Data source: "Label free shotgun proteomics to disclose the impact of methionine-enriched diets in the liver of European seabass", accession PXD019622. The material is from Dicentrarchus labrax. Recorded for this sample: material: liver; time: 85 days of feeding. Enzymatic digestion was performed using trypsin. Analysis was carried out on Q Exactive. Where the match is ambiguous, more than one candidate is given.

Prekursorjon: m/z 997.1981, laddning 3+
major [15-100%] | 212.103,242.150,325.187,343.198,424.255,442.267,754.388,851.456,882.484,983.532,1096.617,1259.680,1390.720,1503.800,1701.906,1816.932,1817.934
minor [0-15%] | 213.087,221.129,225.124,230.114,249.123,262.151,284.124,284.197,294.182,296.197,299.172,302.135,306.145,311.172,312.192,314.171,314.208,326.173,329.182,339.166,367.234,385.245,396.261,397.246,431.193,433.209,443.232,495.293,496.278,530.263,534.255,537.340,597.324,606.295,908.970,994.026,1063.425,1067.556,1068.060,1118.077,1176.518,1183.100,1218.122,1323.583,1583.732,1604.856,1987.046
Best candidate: IQTVIAETFGLDPTLMYLTKPTFFSR - 0.99
Chemical formula: C140H217N31O39S; Calculated mass: 2988.5671 Da; Mass error: +1.8 ppm; Matched intensity: 89%; Bond coverage: 18 of 25; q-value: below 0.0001; Protein match: 2-oxoglutarate and iron dependent oxygenase domain containing 3 (ogfod3, E6ZGI8); Position in protein: 185-210; Taxon: Dicentrarchus labrax; Order taken from the database: I1-Q2, A6-E7, G10-L11, P21-F24, S25-R26
Fragment annotation: 262.15 is y_2, 754.39 is y_6, 882.48 is y_7, 983.53 is y_8, 1096.62 is y_9, 1259.68 is y_10, 1390.72 is y_11, 1503.80 is y_12, 1604.86 is y_13, 1701.91 is y_14, 851.46 is y_14 2+, 1816.93 is y_15, 908.97 is y_15 2+, 1987.05 is y_17, 994.03 is y_17 2+, 1067.56 is y_18 2+, 1118.08 is y_19 2+, 1218.12 is y_21 2+, 242.15 is b_2, 343.20 is b_3, 442.27 is b_4, 225.12 is b_2-NH3, 325.19 is b_3-H2O, 326.17 is b_3-NH3, 424.26 is b_4-H2O, 537.34 is b_5-H2O, 212.10 is int QT-H2O, 213.09 is int DP, 221.13 is int TF-CO, 230.11 is int QT, 249.12 is int TF, 284.12 is int AET-H2O, 284.20 is int VIA, 294.18 is int PTL-H2O, 296.20 is int TVI-H2O, 302.14 is int AET, 306.15 is int TFG, 311.17 is int QTV-H2O, 312.19 is int PTL, 314.17 is int IAE, 314.21 is int TVI, 329.18 is int QTV, 385.25 is int TVIA, 433.21 is int FGLD, 443.23 is int PTLM, 606.30 is int PTLMY, 1068.06 is y_18 2+ 13C, 1817.93 is y_15 13C